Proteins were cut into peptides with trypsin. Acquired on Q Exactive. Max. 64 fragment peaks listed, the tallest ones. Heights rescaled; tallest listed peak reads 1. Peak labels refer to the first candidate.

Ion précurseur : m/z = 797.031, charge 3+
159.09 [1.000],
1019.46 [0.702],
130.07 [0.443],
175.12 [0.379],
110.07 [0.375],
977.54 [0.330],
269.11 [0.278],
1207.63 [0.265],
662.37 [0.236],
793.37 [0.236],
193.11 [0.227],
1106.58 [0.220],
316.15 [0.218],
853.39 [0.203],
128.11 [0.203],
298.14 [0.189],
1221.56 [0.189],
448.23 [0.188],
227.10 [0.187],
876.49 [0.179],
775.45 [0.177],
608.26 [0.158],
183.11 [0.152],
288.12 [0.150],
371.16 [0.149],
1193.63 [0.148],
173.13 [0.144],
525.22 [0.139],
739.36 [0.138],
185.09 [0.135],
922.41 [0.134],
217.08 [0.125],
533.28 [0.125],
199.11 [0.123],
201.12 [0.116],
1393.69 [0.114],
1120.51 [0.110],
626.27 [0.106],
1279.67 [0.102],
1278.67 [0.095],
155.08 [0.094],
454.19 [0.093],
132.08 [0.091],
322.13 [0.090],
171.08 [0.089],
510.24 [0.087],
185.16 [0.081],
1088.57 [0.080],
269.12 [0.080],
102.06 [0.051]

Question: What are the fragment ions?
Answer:
175.12	y1
533.28	y4
793.37	y6
922.41	y7
1019.46	y8
510.24	y8++
1120.51	y9
1221.56	y10
269.11	b2
454.19	b4
525.22	b5
626.27	b6
739.36	b7
853.39	b8
322.13	b3-H2O
608.26	b6-H2O
199.11	int(TP)
227.10	int(PE)
102.06	imm. E
110.07	imm. H
159.09	imm. W

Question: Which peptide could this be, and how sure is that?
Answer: HMANATLNWETTPEMETWAR
Estimated confidence: high

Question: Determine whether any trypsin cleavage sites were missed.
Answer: There are none.

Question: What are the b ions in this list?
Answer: b2, b4, b5, b6, b7 and b8.